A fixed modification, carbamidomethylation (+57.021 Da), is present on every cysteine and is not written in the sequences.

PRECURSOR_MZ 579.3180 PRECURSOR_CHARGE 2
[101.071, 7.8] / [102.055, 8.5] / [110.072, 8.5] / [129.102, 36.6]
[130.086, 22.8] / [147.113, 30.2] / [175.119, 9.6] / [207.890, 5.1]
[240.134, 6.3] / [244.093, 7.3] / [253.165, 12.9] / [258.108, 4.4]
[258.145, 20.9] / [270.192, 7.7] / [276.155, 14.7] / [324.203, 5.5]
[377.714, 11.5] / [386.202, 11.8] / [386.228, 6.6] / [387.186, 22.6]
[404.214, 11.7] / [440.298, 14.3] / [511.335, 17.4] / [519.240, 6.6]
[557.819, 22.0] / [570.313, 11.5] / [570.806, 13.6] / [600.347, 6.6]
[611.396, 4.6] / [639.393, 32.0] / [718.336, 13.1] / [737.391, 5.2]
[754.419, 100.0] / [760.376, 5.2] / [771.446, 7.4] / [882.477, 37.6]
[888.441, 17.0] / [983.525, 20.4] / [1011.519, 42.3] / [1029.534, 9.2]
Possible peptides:
* LRAVAQDQEK	firm
Matched intensity: 87% | Cleavages seen: 7 of 9 | From protein: Nesprin-1 (SYNE1, Q8NF91) | Location: 5195-5204 | Measured neutral mass: 1156.621 Da
Peak labels:
[101.071, 7.8] immonium Q / [102.055, 8.5] immonium E / [110.072, 8.5] none / [129.102, 36.6] y1-H2O
[130.086, 22.8] y1-NH3 / [147.113, 30.2] y1 / [175.119, 9.6] none / [207.890, 5.1] none
[240.134, 6.3] none / [244.093, 7.3] int(QD) / [253.165, 12.9] b2-NH3 / [258.108, 4.4] int(QE)
[258.145, 20.9] y2-H2O / [270.192, 7.7] b2 / [276.155, 14.7] y2 / [324.203, 5.5] b3-NH3
[377.714, 11.5] b7(2+) / [386.202, 11.8] y3-H2O / [386.228, 6.6] none / [387.186, 22.6] y3-NH3
[404.214, 11.7] y3 / [440.298, 14.3] b4 / [511.335, 17.4] b5 / [519.240, 6.6] y4
[557.819, 22.0] none / [570.313, 11.5] p-H2O(2+) / [570.806, 13.6] p-NH3(2+) / [600.347, 6.6] none
[611.396, 4.6] a6 / [639.393, 32.0] b6 / [718.336, 13.1] y6 / [737.391, 5.2] b7-NH3
[754.419, 100.0] b7 / [760.376, 5.2] none / [771.446, 7.4] none / [882.477, 37.6] b8
[888.441, 17.0] y8 / [983.525, 20.4] a9 / [1011.519, 42.3] b9 / [1029.534, 9.2] none

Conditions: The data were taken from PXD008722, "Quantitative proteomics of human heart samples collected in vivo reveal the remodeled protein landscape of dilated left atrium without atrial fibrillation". Sample from Homo sapiens. Experimental condition: material: right atrium biopsy; clinical group: mitral valve regurgitation; fraction: 1. Digestion protease: trypsin. Spectra were recorded on Q Exactive using HCD fragmentation.